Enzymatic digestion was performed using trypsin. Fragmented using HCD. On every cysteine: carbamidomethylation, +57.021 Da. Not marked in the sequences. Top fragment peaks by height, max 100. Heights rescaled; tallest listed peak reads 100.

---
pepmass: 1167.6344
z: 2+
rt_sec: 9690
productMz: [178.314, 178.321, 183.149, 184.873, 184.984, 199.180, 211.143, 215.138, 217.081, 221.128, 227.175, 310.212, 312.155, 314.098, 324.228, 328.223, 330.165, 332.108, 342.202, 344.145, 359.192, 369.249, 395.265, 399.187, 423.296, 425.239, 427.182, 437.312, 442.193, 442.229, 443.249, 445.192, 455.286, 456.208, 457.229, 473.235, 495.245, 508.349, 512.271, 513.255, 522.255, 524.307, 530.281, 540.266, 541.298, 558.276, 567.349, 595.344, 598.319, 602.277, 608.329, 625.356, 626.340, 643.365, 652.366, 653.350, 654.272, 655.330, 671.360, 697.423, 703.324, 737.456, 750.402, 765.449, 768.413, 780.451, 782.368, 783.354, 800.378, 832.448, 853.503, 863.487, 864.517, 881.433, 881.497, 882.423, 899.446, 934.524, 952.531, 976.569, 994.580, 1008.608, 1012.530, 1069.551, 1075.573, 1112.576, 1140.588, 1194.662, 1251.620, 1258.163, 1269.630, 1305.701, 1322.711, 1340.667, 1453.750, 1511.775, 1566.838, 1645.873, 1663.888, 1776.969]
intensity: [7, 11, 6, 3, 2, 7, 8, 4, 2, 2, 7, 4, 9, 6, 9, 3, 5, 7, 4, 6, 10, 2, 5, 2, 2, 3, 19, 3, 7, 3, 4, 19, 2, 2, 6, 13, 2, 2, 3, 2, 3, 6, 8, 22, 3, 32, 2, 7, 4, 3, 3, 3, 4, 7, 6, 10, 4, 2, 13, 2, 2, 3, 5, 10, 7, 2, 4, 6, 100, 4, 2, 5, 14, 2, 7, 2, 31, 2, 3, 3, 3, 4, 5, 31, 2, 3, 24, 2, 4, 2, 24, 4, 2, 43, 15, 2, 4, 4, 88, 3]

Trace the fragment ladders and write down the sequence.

At charge 2+, a precursor m/z of 1167.6344 gives a neutral mass of 2333.254 Da.

y ions, from the C-terminus, starting at water plus a proton (19.018):
y? 359.192: +340.174 = residues left unassigned
y? 473.235: +114.043 = N
y? 602.277: +129.042 = E
y? 703.324: +101.047 = T
y? 800.378: +97.054 = P
y? 899.446: +99.068 = V
y? 1012.530: +113.084 = L/I
y? 1069.551: +57.021 = G
y? 1140.588: +71.037 = A
y? 1269.630: +129.042 = E
y? 1340.667: +71.037 = A
y? 1453.750: +113.083 = L/I
y? 1566.838: +113.088 = L/I
y? 1663.888: +97.050 = P
y? 1776.969: +113.081 = L/I
Difference between MH+ and the last y ion: 557.29 = residues left unassigned

Starting from a proton (1.007), the b series reads from the N-terminus:
b2 227.175: +226.168 = maybe L/I + L/I
b3 342.202: +115.027 = D
b4 457.229: +115.027 = D
b5 558.276: +101.047 = T
b6 671.360: +113.084 = L/I
b7 768.413: +97.053 = P
b8 881.497: +113.084 = L/I
b9 994.580: +113.083 = L/I
b11 1194.662: +200.082 = tentatively A + E, order unknown
b? 1322.711: +128.049 = tentatively Q, or A + G, order unknown

Partial sequence: <226.168>DDTLPLLAEAGLVPTEN<340.174>. Read L as L or I.

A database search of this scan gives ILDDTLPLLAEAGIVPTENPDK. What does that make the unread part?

226.168: IL, 226.168 by calculation
340.174: PDK, 340.175 by calculation
The whole peptide comes to 2333.237 Da, against 2333.254 measured.

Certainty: 90%
Peak identities: 183.149 = internal-LP-CO; 199.180 = a2; 211.143 = internal-LP; 215.138 = internal-TL; 217.081 = internal-DT; 227.175 = b2; 310.212 = internal-IVP; 312.155 = internal-DTL-H2O; 314.098 = internal-DDT-H2O; 324.228 = internal-LPL; 330.165 = internal-DTL; 332.108 = internal-DDT; 342.202 = b3; 344.145 = internal-LDD; 359.192 = y3; 395.265 = internal-PLLA; 437.312 = internal-LPLL; 442.193 = internal-PTEN; 445.192 = internal-LDDT; 456.208 = y4-NH3; 457.229 = b4; 473.235 = y4; 524.307 = internal-PLLAE; 530.281 = a5; 540.266 = b5-H2O; 558.276 = b5; 595.344 = internal-PLLAEA; 602.277 = y5; 643.365 = a6; 653.350 = b6-H2O; 654.272 = internal-PTENPD; 671.360 = b6; 703.324 = y6; 750.402 = b7-H2O; 768.413 = b7; 782.368 = y7-H2O; 783.354 = y7-NH3; 800.378 = y7; 832.448 = y16(2+); 853.503 = a8; 863.487 = b8-H2O; 881.433 = y8-H2O; 881.497 = b8; 882.423 = y8-NH3; 899.446 = y8; 976.569 = b9-H2O; 994.580 = b9; 1012.530 = y9; 1069.551 = y10; 1140.588 = y11; 1194.662 = b11; 1251.620 = y12-H2O; 1269.630 = y12; 1322.711 = b13; 1340.667 = y13; 1453.750 = y14; 1566.838 = y15; 1645.873 = y16-H2O; 1663.888 = y16; 1776.969 = y17